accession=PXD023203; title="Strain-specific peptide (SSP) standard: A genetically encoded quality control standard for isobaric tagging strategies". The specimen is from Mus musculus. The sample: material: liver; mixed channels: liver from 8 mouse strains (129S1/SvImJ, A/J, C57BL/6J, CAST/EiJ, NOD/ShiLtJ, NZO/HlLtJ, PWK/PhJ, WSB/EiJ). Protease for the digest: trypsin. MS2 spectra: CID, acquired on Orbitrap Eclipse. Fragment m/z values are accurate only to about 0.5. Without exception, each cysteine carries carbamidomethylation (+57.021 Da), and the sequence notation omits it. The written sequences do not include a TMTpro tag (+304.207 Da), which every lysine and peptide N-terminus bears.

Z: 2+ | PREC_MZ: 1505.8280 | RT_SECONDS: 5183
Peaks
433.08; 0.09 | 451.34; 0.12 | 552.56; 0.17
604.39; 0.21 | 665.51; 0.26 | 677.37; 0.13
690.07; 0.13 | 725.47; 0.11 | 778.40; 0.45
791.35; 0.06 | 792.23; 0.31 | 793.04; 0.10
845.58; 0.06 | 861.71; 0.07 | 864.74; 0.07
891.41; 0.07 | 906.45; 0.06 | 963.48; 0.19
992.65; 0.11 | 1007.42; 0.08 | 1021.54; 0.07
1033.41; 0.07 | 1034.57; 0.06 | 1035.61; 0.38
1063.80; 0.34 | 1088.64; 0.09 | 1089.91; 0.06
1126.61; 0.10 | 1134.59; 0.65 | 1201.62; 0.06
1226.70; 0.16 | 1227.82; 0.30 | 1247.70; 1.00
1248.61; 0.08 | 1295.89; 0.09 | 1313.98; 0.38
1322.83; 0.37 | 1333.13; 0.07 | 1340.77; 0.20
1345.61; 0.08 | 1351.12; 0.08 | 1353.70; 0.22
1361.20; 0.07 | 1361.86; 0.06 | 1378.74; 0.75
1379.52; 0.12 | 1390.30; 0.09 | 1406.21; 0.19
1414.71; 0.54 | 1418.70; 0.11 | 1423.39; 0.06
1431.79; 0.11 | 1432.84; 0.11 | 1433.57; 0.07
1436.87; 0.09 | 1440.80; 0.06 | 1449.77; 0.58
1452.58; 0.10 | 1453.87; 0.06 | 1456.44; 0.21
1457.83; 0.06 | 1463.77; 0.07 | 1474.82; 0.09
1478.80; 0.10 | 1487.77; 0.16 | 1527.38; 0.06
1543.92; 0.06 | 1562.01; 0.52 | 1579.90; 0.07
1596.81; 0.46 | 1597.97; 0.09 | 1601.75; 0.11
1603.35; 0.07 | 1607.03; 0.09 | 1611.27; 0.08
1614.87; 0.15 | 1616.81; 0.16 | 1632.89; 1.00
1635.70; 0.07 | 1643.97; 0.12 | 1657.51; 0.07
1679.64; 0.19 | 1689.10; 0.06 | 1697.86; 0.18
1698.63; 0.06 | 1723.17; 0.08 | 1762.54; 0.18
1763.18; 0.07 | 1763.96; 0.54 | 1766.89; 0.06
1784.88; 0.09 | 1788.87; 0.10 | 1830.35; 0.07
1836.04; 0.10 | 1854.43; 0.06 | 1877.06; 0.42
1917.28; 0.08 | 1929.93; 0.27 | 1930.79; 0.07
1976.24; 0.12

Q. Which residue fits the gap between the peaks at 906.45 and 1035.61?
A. Here the gap is 129.16, a match for glutamate (E) with its residue mass of 129.04.

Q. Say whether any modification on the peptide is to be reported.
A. No, nothing to report.

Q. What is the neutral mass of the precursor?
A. By the relation M = (m/z − 1.00728) × 2, M is 3009.641 Da.

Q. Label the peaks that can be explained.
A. 451.34 [y1 +K], 552.56 [y2 +T], 665.51 [y3 +L], 778.40 [y4 +I], 891.41 [y5 +I], 992.65 [y6 +T], 1063.80 [y7 +A], 1226.70 [y8 +Y], 1313.98 [y9 +S], 1414.71 [y10 +T], 1562.01 [y11 +F], 1632.89 [y12 +A], 1763.96 [y13 +M], 1877.06 [y14 +L], 1976.24 [y15 +V], 677.37 [b3 +QLM], 792.23 [b4 +D], 906.45 [b5 +N], 1035.61 [b6 +E], 1134.59 [b7 +V], 1247.70 [b8 +L], 1378.74 [b9 +M], 1449.77 [b10 +A], 1596.81 [b11 +F], 1697.86 [b12 +T], 1784.88 [b13 +S], 1295.89 [y9-H2O], 1543.92 [y11-H2O], 1614.87 [y12-H2O], 1361.86 [b9-NH3], 1431.79 [b10-H2O], 1579.90 [b11-NH3], 1766.89 [b13-H2O], 1929.93 [b14-H2O], 1007.42 [a6], 793.04 [b4 iso1], 1248.61 [b8 iso1], 1432.84 [b10-H2O iso1], 1597.97 [b11 iso1], 1930.79 [b14-H2O iso1]

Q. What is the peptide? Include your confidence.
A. QLMDNEVLMAFTSYATIILTK, secure, 99%